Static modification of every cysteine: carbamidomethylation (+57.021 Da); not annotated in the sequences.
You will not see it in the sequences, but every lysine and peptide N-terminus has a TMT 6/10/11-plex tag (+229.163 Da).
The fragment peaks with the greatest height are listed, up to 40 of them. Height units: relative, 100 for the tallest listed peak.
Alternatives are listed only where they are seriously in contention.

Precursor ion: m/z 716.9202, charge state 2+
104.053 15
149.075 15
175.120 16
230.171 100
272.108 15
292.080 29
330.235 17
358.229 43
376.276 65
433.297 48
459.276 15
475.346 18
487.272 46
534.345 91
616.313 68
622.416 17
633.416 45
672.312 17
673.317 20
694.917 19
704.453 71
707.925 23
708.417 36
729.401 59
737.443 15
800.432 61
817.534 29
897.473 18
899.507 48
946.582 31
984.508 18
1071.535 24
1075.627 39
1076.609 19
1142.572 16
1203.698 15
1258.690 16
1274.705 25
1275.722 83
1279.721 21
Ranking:
* QEEIAVTGK | 99%
PTMs: only the fixed ones; Chemical formula: C57[13C]8H111N13[15N]2O20; Monoisotopic mass: 1431.8339 Da; Mass error: -5.6 ppm; Share of listed intensity explained: 67%; Backbone bonds with an ion: 8 of 8; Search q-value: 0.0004; Protein match: Deubiquitinating protein VCPIP1 (Vcpip1, Q8CDG3)
Assignments: intact tag (230.171), y3+ (534.345), y5+ (704.453), b3+ (616.313), y1+ (376.276), b5+ (800.432), b4+ (729.401), b6+ (899.507), y2+ (433.297), b2+ (487.272), y4+ (633.416), b1+ (358.229), y8+ (1075.627), prec-NH3++ (708.417), y7+ (946.582), y6+ (817.534), prec-H2O++ (707.925), a1+ (330.235), a2+ (459.276)

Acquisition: The sample was sourced from Mus musculus. Recorded for this sample: material: brain; tmt mix: wobbler and wild type; fraction: 5. Proteins were subjected to digestion with trypsin. Instrument of acquisition: Q Exactive.